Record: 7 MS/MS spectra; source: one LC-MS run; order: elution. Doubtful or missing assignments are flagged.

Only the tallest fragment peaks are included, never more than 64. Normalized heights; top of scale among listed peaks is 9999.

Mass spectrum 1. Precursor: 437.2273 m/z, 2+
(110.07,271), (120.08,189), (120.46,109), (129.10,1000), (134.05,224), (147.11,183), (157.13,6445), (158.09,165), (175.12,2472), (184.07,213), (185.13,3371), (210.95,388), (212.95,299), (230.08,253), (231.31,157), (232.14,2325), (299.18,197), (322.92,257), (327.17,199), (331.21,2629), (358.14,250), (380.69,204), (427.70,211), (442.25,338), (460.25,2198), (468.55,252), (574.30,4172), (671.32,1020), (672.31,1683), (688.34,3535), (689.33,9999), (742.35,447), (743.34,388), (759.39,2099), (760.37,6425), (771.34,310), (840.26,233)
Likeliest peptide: LAN(deam)NEVGR
Confidence in the match: 95%
Also possible: LANN(deam)EVGR [5%]
Same sequence; the site is what is uncertain.
Calculated mass: 872.4352 Da
Taxon: Homo sapiens
Neutral mass: 872.440 Da
Peak annotations (top candidate):
(110.07,271) unassigned, (120.08,189) unassigned, (120.46,109) unassigned, (129.10,1000) unassigned, (134.05,224) unassigned, (147.11,183) unassigned, (157.13,6445) a2, (158.09,165) y1-NH3, (175.12,2472) y1, (184.07,213) unassigned, (185.13,3371) b2, (210.95,388) unassigned, (212.95,299) unassigned, (230.08,253) internal N(deam)N, (231.31,157) unassigned, (232.14,2325) y2, (299.18,197) unassigned, (322.92,257) unassigned, (327.17,199) unassigned, (331.21,2629) y3, (358.14,250) unassigned, (380.69,204) y7^2+, (427.70,211) unassigned, (442.25,338) y4-H2O, (460.25,2198) y4, (468.55,252) unassigned, (574.30,4172) y5, (671.32,1020) y6-H2O, (672.31,1683) y6-NH3, (688.34,3535) unassigned, (689.33,9999) y6, (742.35,447) y7-H2O, (743.34,388) y7-NH3, (759.39,2099) unassigned, (760.37,6425) y7, (771.34,310) unassigned, (840.26,233) unassigned

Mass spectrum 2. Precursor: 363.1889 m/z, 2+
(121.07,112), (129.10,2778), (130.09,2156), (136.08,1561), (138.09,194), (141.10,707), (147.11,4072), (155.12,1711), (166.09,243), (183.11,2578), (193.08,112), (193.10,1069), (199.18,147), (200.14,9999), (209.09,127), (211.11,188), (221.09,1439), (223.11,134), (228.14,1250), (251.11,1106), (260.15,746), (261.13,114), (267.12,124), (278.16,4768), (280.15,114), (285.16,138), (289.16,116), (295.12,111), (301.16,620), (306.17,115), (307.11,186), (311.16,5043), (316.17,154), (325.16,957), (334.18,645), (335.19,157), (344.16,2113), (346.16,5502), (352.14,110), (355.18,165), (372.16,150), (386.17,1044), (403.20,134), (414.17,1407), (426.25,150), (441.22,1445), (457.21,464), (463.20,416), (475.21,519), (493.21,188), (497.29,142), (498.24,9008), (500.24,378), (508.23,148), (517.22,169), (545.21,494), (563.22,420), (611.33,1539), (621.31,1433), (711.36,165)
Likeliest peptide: NLGYMK
Confidence in the match: 98%
Also possible: none
Calculated mass: 724.3578 Da
Neutral mass: 724.363 Da
Peak annotations:
(121.07,112) unassigned, (129.10,2778) y1-H2O, (130.09,2156) y1-NH3, (136.08,1561) imm(Y), (138.09,194) unassigned, (141.10,707) unassigned, (147.11,4072) y1, (155.12,1711) unassigned, (166.09,243) unassigned, (183.11,2578) unassigned, (193.08,112) unassigned, (193.10,1069) internal GY-CO, (199.18,147) unassigned, (200.14,9999) a2, (209.09,127) unassigned, (211.11,188) b2-NH3, (221.09,1439) internal GY, (223.11,134) unassigned, (228.14,1250) b2, (251.11,1106) unassigned, (260.15,746) y2-H2O, (261.13,114) y2-NH3, (267.12,124) unassigned, (278.16,4768) y2, (280.15,114) unassigned, (285.16,138) b3, (289.16,116) unassigned, (295.12,111) unassigned, (301.16,620) unassigned, (306.17,115) y5^2+, (307.11,186) unassigned, (311.16,5043) unassigned, (316.17,154) unassigned, (325.16,957) unassigned, (334.18,645) internal LGY, (335.19,157) unassigned, (344.16,2113) unassigned, (346.16,5502) unassigned, (352.14,110) internal GYM, (355.18,165) unassigned, (372.16,150) unassigned, (386.17,1044) unassigned, (403.20,134) unassigned, (414.17,1407) unassigned, (426.25,150) unassigned, (441.22,1445) y3, (457.21,464) unassigned, (463.20,416) unassigned, (475.21,519) unassigned, (493.21,188) unassigned, (497.29,142) unassigned, (498.24,9008) y4, (500.24,378) unassigned, (508.23,148) unassigned, (517.22,169) unassigned, (545.21,494) unassigned, (563.22,420) unassigned, (611.33,1539) y5, (621.31,1433) unassigned, (711.36,165) unassigned

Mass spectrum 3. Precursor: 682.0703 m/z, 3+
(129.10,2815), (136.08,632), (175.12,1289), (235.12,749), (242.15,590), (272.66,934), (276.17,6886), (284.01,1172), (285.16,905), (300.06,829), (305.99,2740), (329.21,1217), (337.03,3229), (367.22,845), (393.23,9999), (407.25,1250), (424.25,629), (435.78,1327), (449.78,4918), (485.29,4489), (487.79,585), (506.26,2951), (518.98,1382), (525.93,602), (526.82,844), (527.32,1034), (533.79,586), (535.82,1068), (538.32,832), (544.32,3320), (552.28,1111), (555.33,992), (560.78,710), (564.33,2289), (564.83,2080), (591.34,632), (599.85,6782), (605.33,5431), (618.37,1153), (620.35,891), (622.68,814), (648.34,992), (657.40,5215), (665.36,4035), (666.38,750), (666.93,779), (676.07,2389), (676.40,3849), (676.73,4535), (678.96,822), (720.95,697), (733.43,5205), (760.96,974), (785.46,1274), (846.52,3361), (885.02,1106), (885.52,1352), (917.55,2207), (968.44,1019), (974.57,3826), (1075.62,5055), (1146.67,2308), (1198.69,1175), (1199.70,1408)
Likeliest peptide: RLHHIQIATGAIKVTETR
Confidence in the match: 99%
Also possible: none
Calculated mass: 2043.1701 Da
Taxon: Homo sapiens
Neutral mass: 2043.189 Da
Peak annotations:
(129.10,2815) unassigned, (136.08,632) unassigned, (175.12,1289) y1, (235.12,749) unassigned, (242.15,590) internal IQ, (272.66,934) b4^2+, (276.17,6886) y2, (284.01,1172) unassigned, (285.16,905) unassigned, (300.06,829) unassigned, (305.99,2740) unassigned, (329.21,1217) b5^2+, (337.03,3229) unassigned, (367.22,845) y6^2+, (393.23,9999) b6^2+, (407.25,1250) b3, (424.25,629) unassigned, (435.78,1327) unassigned, (449.78,4918) b7^2+, (485.29,4489) b8^2+, (487.79,585) y9^2+, (506.26,2951) y4, (518.98,1382) unassigned, (525.93,602) unassigned, (526.82,844) b9-H2O^2+, (527.32,1034) b9-H2O^2+ 13C, (533.79,586) unassigned, (535.82,1068) b9^2+, (538.32,832) y10^2+, (544.32,3320) b4, (552.28,1111) unassigned, (555.33,992) b10-H2O^2+, (560.78,710) unassigned, (564.33,2289) b10^2+, (564.83,2080) y11-H2O^2+, (591.34,632) b11-NH3^2+, (599.85,6782) b11^2+, (605.33,5431) y5, (618.37,1153) unassigned, (620.35,891) unassigned, (622.68,814) unassigned, (648.34,992) unassigned, (657.40,5215) b5, (665.36,4035) unassigned, (666.38,750) unassigned, (666.93,779) unassigned, (676.07,2389) p-H2O^3+, (676.40,3849) p-NH3^3+, (676.73,4535) unassigned, (678.96,822) unassigned, (720.95,697) unassigned, (733.43,5205) y6, (760.96,974) b14-H2O^2+, (785.46,1274) b6, (846.52,3361) y7, (885.02,1106) b16^2+, (885.52,1352) b16^2+ 13C, (917.55,2207) y8, (968.44,1019) unassigned, (974.57,3826) y9, (1075.62,5055) y10, (1146.67,2308) y11, (1198.69,1175) b11, (1199.70,1408) b11 13C

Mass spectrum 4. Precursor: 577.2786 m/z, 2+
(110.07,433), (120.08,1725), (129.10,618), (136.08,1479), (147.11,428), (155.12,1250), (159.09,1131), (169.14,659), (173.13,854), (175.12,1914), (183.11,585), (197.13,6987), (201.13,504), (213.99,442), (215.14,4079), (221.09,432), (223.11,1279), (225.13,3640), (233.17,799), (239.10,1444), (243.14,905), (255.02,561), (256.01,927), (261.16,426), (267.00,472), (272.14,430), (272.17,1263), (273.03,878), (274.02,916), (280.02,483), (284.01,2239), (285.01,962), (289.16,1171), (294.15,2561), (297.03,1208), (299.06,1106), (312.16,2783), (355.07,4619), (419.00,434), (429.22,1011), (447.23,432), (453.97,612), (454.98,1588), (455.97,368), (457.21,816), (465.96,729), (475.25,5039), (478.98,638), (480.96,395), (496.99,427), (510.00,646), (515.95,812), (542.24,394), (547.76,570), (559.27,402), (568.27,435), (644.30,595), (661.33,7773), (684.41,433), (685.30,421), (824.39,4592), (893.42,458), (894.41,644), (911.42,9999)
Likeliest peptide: (ac)-SLSYWWNR
Confidence in the match: 99%
Also possible: none
Calculated mass: 1152.5352 Da
Taxon: Homo sapiens
Neutral mass: 1152.543 Da
Peak annotations:
(110.07,433) unassigned, (120.08,1725) unassigned, (129.10,618) unassigned, (136.08,1479) imm(Y), (147.11,428) unassigned, (155.12,1250) unassigned, (159.09,1131) imm(W), (169.14,659) unassigned, (173.13,854) internal LS-CO, (175.12,1914) y1, (183.11,585) internal LS-H2O, (197.13,6987) unassigned, (201.13,504) internal LS, (213.99,442) unassigned, (215.14,4079) a2, (221.09,432) unassigned, (223.11,1279) unassigned, (225.13,3640) b2-H2O, (233.17,799) unassigned, (239.10,1444) unassigned, (243.14,905) b2, (255.02,561) unassigned, (256.01,927) unassigned, (261.16,426) unassigned, (267.00,472) unassigned, (272.14,430) y2-NH3, (272.17,1263) unassigned, (273.03,878) unassigned, (274.02,916) unassigned, (280.02,483) unassigned, (284.01,2239) unassigned, (285.01,962) unassigned, (289.16,1171) y2, (294.15,2561) unassigned, (297.03,1208) unassigned, (299.06,1106) unassigned, (312.16,2783) b3-H2O, (355.07,4619) unassigned, (419.00,434) unassigned, (429.22,1011) unassigned, (447.23,432) unassigned, (453.97,612) unassigned, (454.98,1588) unassigned, (455.97,368) unassigned, (457.21,816) unassigned, (465.96,729) unassigned, (475.25,5039) y3, (478.98,638) unassigned, (480.96,395) unassigned, (496.99,427) unassigned, (510.00,646) unassigned, (515.95,812) unassigned, (542.24,394) unassigned, (547.76,570) unassigned, (559.27,402) unassigned, (568.27,435) p-H2O^2+, (644.30,595) y4-NH3, (661.33,7773) y4, (684.41,433) unassigned, (685.30,421) unassigned, (824.39,4592) y5, (893.42,458) y6-H2O, (894.41,644) unassigned, (911.42,9999) y6

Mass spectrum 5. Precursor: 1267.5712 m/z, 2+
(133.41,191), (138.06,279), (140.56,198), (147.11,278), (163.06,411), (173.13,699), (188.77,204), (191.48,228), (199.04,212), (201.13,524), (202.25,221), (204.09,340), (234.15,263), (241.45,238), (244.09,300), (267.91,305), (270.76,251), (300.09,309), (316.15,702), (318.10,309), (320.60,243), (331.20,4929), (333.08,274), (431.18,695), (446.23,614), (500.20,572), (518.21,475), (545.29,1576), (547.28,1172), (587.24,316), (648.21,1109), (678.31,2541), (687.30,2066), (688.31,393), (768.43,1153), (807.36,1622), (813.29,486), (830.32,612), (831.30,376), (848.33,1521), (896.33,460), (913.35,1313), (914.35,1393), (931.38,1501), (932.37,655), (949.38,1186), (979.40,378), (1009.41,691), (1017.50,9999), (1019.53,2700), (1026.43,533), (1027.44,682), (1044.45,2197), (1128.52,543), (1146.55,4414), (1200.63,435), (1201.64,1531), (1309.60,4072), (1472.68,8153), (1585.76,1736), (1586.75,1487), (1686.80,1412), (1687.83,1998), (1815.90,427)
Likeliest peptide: SLDDSSNETIYYEPLEMTDPSK
Confidence in the match: 99%
Also possible: none
Calculated mass: 2533.1054 Da
Taxon: Homo sapiens
Neutral mass: 2533.128 Da
Peak annotations:
(133.41,191) unassigned, (138.06,279) unassigned, (140.56,198) unassigned, (147.11,278) y1, (163.06,411) unassigned, (173.13,699) a2, (188.77,204) unassigned, (191.48,228) unassigned, (199.04,212) unassigned, (201.13,524) b2, (202.25,221) unassigned, (204.09,340) unassigned, (234.15,263) y2, (241.45,238) unassigned, (244.09,300) internal NE, (267.91,305) unassigned, (270.76,251) unassigned, (300.09,309) internal DDS-H2O, (316.15,702) b3, (318.10,309) internal DDS, (320.60,243) unassigned, (331.20,4929) y3, (333.08,274) unassigned, (431.18,695) b4, (446.23,614) y4, (500.20,572) b5-H2O, (518.21,475) b5, (545.29,1576) unassigned, (547.28,1172) y5, (587.24,316) b6-H2O, (648.21,1109) unassigned, (678.31,2541) y6, (687.30,2066) unassigned, (688.31,393) unassigned, (768.43,1153) unassigned, (807.36,1622) y7, (813.29,486) unassigned, (830.32,612) b8-H2O, (831.30,376) b8-NH3, (848.33,1521) b8, (896.33,460) unassigned, (913.35,1313) unassigned, (914.35,1393) unassigned, (931.38,1501) b9-H2O, (932.37,655) b9-NH3, (949.38,1186) b9, (979.40,378) unassigned, (1009.41,691) unassigned, (1017.50,9999) y9, (1019.53,2700) unassigned, (1026.43,533) unassigned, (1027.44,682) unassigned, (1044.45,2197) b10-H2O, (1128.52,543) y10-H2O, (1146.55,4414) y10, (1200.63,435) unassigned, (1201.64,1531) unassigned, (1309.60,4072) y11, (1472.68,8153) y12, (1585.76,1736) y13, (1586.75,1487) unassigned, (1686.80,1412) y14, (1687.83,1998) unassigned, (1815.90,427) unassigned

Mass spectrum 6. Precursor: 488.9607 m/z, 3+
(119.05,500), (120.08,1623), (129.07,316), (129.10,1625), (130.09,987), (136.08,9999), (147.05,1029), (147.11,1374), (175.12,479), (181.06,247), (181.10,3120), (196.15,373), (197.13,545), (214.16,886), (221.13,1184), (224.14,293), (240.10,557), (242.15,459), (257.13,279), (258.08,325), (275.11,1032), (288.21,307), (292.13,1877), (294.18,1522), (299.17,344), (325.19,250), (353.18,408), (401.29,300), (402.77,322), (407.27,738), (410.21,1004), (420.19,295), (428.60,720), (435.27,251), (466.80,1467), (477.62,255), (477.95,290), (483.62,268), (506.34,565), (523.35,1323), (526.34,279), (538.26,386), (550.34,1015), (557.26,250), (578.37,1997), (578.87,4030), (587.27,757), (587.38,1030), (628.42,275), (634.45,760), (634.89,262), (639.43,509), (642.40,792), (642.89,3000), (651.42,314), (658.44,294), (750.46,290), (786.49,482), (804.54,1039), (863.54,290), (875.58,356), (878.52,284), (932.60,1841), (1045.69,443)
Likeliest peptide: YQQLGAGLKVLFK
Confidence in the match: 99%
Also possible: none
Calculated mass: 1463.8500 Da
Taxon: Homo sapiens
Neutral mass: 1463.860 Da
Peak annotations:
(119.05,500) unassigned, (120.08,1623) imm(F), (129.07,316) internal GA, (129.10,1625) y1-H2O, (130.09,987) y1-NH3, (136.08,9999) imm(Y), (147.05,1029) unassigned, (147.11,1374) y1, (175.12,479) unassigned, (181.06,247) unassigned, (181.10,3120) unassigned, (196.15,373) unassigned, (197.13,545) unassigned, (214.16,886) internal QL-CO, (221.13,1184) unassigned, (224.14,293) unassigned, (240.10,557) unassigned, (242.15,459) internal QL, (257.13,279) internal QQ, (258.08,325) unassigned, (275.11,1032) b2-NH3, (288.21,307) unassigned, (292.13,1877) b2, (294.18,1522) y2, (299.17,344) internal QLG, (325.19,250) unassigned, (353.18,408) unassigned, (401.29,300) unassigned, (402.77,322) y7^2+, (407.27,738) y3, (410.21,1004) unassigned, (420.19,295) b3, (428.60,720) unassigned, (435.27,251) unassigned, (466.80,1467) y9^2+, (477.62,255) unassigned, (477.95,290) unassigned, (483.62,268) unassigned, (506.34,565) y4, (523.35,1323) y10^2+, (526.34,279) unassigned, (538.26,386) unassigned, (550.34,1015) unassigned, (557.26,250) unassigned, (578.37,1997) unassigned, (578.87,4030) y11-NH3^2+, (587.27,757) unassigned, (587.38,1030) y11^2+, (628.42,275) unassigned, (634.45,760) unassigned, (634.89,262) unassigned, (639.43,509) unassigned, (642.40,792) unassigned, (642.89,3000) y12-NH3^2+, (651.42,314) unassigned, (658.44,294) unassigned, (750.46,290) unassigned, (786.49,482) unassigned, (804.54,1039) y7, (863.54,290) unassigned, (875.58,356) y8, (878.52,284) unassigned, (932.60,1841) y9, (1045.69,443) y10

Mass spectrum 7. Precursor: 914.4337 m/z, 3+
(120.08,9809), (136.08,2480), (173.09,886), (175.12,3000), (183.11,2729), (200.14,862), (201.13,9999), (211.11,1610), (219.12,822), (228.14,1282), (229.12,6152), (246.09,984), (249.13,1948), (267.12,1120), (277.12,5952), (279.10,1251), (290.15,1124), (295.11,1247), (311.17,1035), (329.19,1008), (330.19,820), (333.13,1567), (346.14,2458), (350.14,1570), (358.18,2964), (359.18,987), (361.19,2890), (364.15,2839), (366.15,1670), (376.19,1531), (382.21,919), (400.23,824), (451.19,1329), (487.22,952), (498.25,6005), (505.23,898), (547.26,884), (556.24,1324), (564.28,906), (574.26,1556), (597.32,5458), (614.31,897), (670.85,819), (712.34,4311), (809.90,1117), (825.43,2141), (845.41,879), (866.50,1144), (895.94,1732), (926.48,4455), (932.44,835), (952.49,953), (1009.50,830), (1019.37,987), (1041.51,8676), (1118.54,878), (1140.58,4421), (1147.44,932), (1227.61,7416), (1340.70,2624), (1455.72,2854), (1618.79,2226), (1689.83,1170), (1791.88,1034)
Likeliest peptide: EVFESMNLTAYDLSVDTLDVHADR as its M+1 isotope
Confidence in the match: 65%
Also possible: EVFESMN(deam)LTAYDLSVDTLDVHADR [25%]
The 1 Da shift has two readings: isotope or deamidation.
Taxon: Homo sapiens
Neutral mass: 2740.279 Da (M+1 peak)
Peak annotations (top candidate):
(120.08,9809) imm(F), (136.08,2480) imm(Y), (173.09,886) internal TA, (175.12,3000) y1, (183.11,2729) unassigned, (200.14,862) internal NL-CO, (201.13,9999) a2, (211.11,1610) b2-H2O, (219.12,822) unassigned, (228.14,1282) internal NL, (229.12,6152) b2, (246.09,984) internal MN, (249.13,1948) internal FE-CO, (267.12,1120) unassigned, (277.12,5952) internal FE, (279.10,1251) internal YD, (290.15,1124) y2, (295.11,1247) unassigned, (311.17,1035) unassigned, (329.19,1008) unassigned, (330.19,820) unassigned, (333.13,1567) internal SMN, (346.14,2458) internal FES-H2O, (350.14,1570) internal AYD, (358.18,2964) b3-H2O, (359.18,987) internal MNL, (361.19,2890) y3, (364.15,2839) internal FES, (366.15,1670) unassigned, (376.19,1531) b3, (382.21,919) unassigned, (400.23,824) unassigned, (451.19,1329) internal TAYD, (487.22,952) b4-H2O, (498.25,6005) y4, (505.23,898) b4, (547.26,884) unassigned, (556.24,1324) unassigned, (564.28,906) unassigned, (574.26,1556) b5-H2O, (597.32,5458) y5, (614.31,897) y11^2+, (670.85,819) y12^2+, (712.34,4311) y6, (809.90,1117) y14^2+, (825.43,2141) y7, (845.41,879) y15^2+, (866.50,1144) unassigned, (895.94,1732) y16^2+, (926.48,4455) y8, (932.44,835) unassigned, (952.49,953) y17^2+, (1009.50,830) y18^2+, (1019.37,987) unassigned, (1041.51,8676) y9, (1118.54,878) y20^2+, (1140.58,4421) y10, (1147.44,932) unassigned, (1227.61,7416) y11, (1340.70,2624) y12, (1455.72,2854) y13, (1618.79,2226) y14, (1689.83,1170) y15, (1791.88,1034) unassigned

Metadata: Source species: Homo sapiens. Proteolysis was carried out with trypsin. The experiment used HCD for fragmentation.